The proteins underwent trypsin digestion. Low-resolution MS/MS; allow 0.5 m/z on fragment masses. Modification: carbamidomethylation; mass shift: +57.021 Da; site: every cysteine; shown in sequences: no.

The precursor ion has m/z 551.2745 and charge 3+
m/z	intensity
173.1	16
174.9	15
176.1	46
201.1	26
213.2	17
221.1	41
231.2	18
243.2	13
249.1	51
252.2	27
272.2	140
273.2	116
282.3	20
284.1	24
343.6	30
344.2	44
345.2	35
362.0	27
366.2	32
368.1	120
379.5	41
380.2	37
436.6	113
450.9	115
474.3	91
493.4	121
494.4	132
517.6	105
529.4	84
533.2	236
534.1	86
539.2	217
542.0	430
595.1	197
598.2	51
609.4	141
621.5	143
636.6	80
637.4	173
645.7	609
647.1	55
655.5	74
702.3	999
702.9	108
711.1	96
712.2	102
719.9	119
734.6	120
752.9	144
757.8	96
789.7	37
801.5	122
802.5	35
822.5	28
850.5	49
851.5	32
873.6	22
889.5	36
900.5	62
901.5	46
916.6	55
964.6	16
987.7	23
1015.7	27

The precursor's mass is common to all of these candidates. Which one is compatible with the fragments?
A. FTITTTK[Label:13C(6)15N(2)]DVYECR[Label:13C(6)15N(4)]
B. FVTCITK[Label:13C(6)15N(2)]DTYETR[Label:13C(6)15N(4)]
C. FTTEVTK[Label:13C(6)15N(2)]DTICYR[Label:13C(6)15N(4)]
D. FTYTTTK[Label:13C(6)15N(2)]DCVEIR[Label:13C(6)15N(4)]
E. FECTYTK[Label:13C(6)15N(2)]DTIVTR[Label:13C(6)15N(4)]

Pick A, FTITTTK[Label:13C(6)15N(2)]DVYECR[Label:13C(6)15N(4)].

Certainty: 99%
Peak identities: 221.1 [a2], 249.1 [b2], 344.2 [b3-H2O], 362.0 [b3], 474.3 [y3], 494.4 [y7++], 637.4 [y4], 645.7 [y10++], 702.3 [y11++], 734.6 [b12++], 752.9 [y12++], 801.5 [b7], 802.5 [b7 isotope], 916.6 [b8], 1015.7 [b9]